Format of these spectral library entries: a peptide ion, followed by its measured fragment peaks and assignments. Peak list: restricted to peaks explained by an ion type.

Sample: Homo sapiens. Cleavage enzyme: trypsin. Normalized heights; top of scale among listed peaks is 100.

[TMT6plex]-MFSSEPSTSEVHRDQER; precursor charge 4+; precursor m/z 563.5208
102.055	96	imm. E
110.072	57	imm. H
112.087	8	imm. R-NH3
120.081	35	imm. F
157.098	29	internal PS-CO
167.081	9	internal PS-H2O
171.076	8	internal ST-H2O
175.119	86	y_1
185.093	21	internal PS
189.087	16	internal ST
199.071	24	internal SE-H2O
217.082	19	internal SE
230.171	74	intact tag
333.216	18	a_1
361.210	100	b_1
432.220	53	y_3
480.284	16	a_2
508.278	73	b_2
547.251	17	y_4
567.316	10	a_3
577.302	42	b_3-H2O
595.312	62	b_3
654.346	23	a_4
664.333	79	b_4-H2O
682.344	68	b_4
686.324	17	y_5-NH3
783.394	35	a_5
811.383	34	b_5
823.380	24	y_6-NH3
1256.599	15	y_10
1343.631	33	y_11
1440.679	30	y_12
Certainty: 99%

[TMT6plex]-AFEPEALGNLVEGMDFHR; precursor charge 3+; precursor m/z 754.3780
110.071	20	imm. H
172.071	10	internal GN
175.119	41	y_1
199.108	8	internal EP-CO
227.102	23	internal EP
230.170	7	intact tag
295.150	6	y_2-NH3
298.141	7	internal PEA
301.209	6	b_1
312.178	8	y_2
398.237	6	internal LGNL
448.275	20	b_2
459.247	51	y_3
549.328	6	a_3
577.318	100	b_3
762.334	33	y_6
803.413	50	b_5
874.456	84	b_6
891.376	37	y_7
990.446	27	y_8
Certainty: 99%